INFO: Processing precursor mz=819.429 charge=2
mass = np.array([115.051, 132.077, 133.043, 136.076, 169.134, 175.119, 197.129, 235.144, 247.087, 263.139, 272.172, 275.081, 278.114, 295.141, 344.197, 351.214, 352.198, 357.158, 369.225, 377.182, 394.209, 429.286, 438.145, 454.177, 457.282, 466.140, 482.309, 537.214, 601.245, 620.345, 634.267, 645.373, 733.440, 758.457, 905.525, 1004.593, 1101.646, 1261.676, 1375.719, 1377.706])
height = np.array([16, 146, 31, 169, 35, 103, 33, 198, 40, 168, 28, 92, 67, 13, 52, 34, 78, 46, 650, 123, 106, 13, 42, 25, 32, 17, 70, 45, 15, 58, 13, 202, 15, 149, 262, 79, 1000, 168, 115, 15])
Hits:
#1 VYNC[Carbamidomethyl]PVFIYIPPR - very strong, 99%
Molecular formula: C79H116N18O18S
Monoisotopic mass: 1636.8436 Da
Backbone bonds with an ion: 11 of 12
Protein: Acetyl-CoA carboxylase, putative (Tb08.10K10.720, Q57YR7)
Measured neutral mass: 1636.843 Da
Residues whose order the peaks leave open: V1-Y2
Assignments: 1101.646 is y_9; 369.225 is y_3; 905.525 is y_7; 645.373 is y_5; 235.144 is a_2; 136.076 is Imm-Y; 263.139 is b_2; 1261.676 is y_10; 758.457 is y_6; 377.182 is b_3; 1375.719 is y_11; 175.119 is y_1; 275.081 is NC[Carbamidomethyl] internal; 1004.593 is y_8; 352.198 is y_3-17; 482.309 is y_4; 278.114 is YN internal; 620.345 is PVFIY internal; 344.197 is PVF internal; 357.158 is C[Carbamidomethyl]PV internal; 537.214 is b_4; 438.145 is YNC[Carbamidomethyl] internal; 247.087 is NC[Carbamidomethyl]-28 internal; 169.134 is PV-28 internal; 351.214 is y_3-18; 197.129 is PV internal; 457.282 is PVFI internal; 133.043 is Imm-C(cam); 272.172 is y_2; 634.267 is b_5

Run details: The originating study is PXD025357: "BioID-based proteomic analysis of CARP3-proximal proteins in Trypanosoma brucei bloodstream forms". The sample is from Trypanosoma brucei. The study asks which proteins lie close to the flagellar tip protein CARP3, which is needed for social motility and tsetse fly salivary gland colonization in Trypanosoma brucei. Recorded for this sample: material: cells; time: bloodstream form. Protein cleavage by trypsin. The spectra were recorded on Q Exactive. Fragments with a clear isotope pattern were recalculated as singly charged ions.